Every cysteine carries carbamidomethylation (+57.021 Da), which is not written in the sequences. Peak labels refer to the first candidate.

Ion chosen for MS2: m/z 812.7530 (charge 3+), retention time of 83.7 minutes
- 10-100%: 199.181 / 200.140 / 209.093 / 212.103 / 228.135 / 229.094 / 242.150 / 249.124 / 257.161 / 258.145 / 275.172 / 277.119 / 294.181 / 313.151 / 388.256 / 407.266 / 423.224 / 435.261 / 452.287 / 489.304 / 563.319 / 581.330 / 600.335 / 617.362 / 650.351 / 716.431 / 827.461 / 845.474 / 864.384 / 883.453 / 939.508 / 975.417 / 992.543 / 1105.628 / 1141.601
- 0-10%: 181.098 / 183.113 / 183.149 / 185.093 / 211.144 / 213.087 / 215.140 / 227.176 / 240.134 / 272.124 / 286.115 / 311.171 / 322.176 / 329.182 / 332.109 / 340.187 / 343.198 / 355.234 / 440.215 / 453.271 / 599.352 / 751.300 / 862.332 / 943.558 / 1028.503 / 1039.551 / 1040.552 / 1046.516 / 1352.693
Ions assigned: y_2 (275.172) | y_3 (388.256) | y_4 (489.304) | y_5 (617.362) | y_6 (716.431) | y_7 (845.474) | y_8 (992.543) | y_9 (1105.628) | b_3 (340.187) | b_4 (453.271) | b_5 (581.330) | b_8 (883.453) | b_9 (1046.516) | y_2-H2O (257.161) | y_2-NH3 (258.145) | y_5-H2O (599.352) | y_5-NH3 (600.335) | y_7-H2O (827.461) | b_2-H2O (209.093) | b_3-H2O (322.176) | b_4-H2O (435.261) | b_5-H2O (563.319) | b_6-H2O (650.351) | b_9-H2O (1028.503) | internal PL-CO (183.149) | internal LL-CO (199.181) | internal NL-CO (200.140) | internal PL (211.144) | internal TL (215.140) | internal LL (227.176) | internal NL (228.135) | internal NN (229.094) | internal LQ (242.150) | internal FE-CO (249.124) | internal FE (277.119) | internal GNN (286.115) | internal LQS-H2O (311.171) | internal LQS (329.182) | internal QTL (343.198) | internal LLQ (355.234) | internal PLLQ (452.287)
Possible peptides:
- EPLLQSTNYGNNLFEVQTLQK 0.99
Modifications: none | Backbone bonds with an ion: 13 of 20 | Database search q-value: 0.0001 | Precursor neutral mass: 2435.237 Da | Order not fixed by the main ion series: E1-L3, S6-N8, G10-N12, Q20-K21

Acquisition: Proteolysis was carried out with trypsin. Instrument | Q Exactive.